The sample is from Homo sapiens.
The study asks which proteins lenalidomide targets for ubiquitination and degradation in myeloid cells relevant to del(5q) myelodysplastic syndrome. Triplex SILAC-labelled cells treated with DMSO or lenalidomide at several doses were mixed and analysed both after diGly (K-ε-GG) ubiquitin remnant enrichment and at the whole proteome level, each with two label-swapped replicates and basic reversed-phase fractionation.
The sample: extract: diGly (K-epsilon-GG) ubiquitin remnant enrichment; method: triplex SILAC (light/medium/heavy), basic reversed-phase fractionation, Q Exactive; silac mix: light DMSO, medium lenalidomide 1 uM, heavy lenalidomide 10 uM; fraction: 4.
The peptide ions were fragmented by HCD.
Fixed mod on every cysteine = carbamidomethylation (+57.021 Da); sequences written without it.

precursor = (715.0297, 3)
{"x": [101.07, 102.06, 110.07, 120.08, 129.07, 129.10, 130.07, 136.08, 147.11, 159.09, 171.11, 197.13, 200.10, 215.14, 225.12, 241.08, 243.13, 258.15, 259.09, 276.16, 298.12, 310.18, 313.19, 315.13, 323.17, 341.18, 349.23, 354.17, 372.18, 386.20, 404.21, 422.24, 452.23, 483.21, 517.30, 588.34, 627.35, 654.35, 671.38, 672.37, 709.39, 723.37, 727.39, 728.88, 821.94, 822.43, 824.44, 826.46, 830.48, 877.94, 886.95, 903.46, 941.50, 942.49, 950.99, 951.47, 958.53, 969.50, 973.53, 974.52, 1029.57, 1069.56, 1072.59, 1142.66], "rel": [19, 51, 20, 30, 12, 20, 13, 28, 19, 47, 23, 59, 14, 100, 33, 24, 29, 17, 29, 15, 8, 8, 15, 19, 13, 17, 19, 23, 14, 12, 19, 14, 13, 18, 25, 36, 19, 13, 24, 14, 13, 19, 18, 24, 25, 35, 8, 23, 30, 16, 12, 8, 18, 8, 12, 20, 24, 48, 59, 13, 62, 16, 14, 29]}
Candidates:
#1 ELEEWDAQ[+0.9840]LAQKALQEKL [toss-up]
#2 ELEEWDAQLAQ[+0.9840]KALQEKL [long shot]
These differ only in where the modification sits.
Protein match: Ubiquitin carboxyl-terminal hydrolase 25 (USP25, Q9UHP3)
Position in protein: 699-716
Organism: Homo sapiens
Observed mass: 2142.067 Da
Assignments under the best match: imm Q = 101.07, a1 = 102.06, imm W = 159.09, a2 = 215.14, b2-H2O = 225.12, b2 = 243.13, internal LAQ = 313.19, b3-H2O = 354.17, b3 = 372.18, internal QEK = 386.20, b4-H2O = 483.21, y4 = 517.30, y14²⁺ = 821.94, b15²⁺ = 877.94, y16-NH3²⁺ = 942.49, y16²⁺ = 950.99